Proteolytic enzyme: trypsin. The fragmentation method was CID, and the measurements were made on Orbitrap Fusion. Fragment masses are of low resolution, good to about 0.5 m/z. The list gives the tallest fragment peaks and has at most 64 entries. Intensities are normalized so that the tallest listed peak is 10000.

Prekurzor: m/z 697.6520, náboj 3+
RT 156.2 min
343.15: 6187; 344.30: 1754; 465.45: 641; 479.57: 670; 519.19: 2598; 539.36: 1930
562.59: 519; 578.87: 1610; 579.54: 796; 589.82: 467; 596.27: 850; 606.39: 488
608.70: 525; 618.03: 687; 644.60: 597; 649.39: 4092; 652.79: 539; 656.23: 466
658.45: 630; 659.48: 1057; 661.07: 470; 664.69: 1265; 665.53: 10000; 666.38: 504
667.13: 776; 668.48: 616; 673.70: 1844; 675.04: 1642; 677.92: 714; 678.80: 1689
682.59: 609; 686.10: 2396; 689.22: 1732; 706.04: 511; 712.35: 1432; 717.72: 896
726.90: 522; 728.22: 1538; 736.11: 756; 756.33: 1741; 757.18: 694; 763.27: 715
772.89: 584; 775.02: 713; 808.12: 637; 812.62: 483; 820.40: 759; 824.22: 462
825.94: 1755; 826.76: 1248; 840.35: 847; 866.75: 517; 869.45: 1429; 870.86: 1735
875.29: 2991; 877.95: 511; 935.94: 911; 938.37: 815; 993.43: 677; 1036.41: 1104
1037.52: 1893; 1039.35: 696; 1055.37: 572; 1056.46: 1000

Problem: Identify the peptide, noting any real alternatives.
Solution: (tmt)-S(ph)MEVLSVTDGGS(ph)PVPAR (confident, 98%)

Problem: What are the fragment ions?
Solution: 343.15 y(3), 519.19 y(10)++ or y(11)-H3PO4++, 539.36 y(5), 578.87 b(8)++, 658.45 b(4)-H3PO4, 659.48 y(13)-H2O++, 668.48 y(13)++, 717.72 y(14)++, 756.33 b(4), 757.18 b(4) 13C, 763.27 y(7), 820.40 y(8), 869.45 b(5), 1036.41 y(10), 1037.52 b(7)-H2O or y(11)-H3PO4

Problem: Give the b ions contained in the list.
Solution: b4, b5 and b8.

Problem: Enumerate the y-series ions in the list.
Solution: y3, y5, y7, y8, y10, y13 and y14.